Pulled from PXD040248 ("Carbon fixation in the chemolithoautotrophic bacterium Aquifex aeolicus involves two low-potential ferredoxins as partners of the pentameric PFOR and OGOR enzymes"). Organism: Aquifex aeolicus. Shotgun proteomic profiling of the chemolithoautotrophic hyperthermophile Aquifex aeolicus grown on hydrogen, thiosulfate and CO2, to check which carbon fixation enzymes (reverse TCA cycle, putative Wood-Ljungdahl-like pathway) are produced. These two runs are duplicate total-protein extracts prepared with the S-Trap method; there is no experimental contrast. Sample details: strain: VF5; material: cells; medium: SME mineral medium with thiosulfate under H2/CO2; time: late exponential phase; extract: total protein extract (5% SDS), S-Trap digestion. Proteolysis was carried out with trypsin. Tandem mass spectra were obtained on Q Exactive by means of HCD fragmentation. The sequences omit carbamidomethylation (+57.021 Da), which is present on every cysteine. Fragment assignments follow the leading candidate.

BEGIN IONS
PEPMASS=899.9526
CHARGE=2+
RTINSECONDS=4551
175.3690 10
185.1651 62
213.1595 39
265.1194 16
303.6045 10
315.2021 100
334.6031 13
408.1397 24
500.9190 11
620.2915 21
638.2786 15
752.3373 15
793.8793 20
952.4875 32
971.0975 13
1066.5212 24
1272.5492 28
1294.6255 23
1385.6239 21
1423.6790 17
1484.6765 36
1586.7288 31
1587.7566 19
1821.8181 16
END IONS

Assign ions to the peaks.
315.2021 y3, 185.1651 a2, 213.1595 b2, 1484.6765 b13, 952.4875 y9, 1586.7288 y14, 1066.5212 y10, 408.1397 internal YED, 1294.6255 y12, 620.2915 b5, 1385.6239 b12, 793.8793 y14++, 1423.6790 y13

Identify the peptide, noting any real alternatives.
VIYEDLNGNTHEVPAK - firm

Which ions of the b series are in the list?
b2, b5, b12 and b13.

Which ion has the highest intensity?
The ion y3 gives the peak at m/z 315.2021; it corresponds to the last 3 residues (PAK), charge 1+.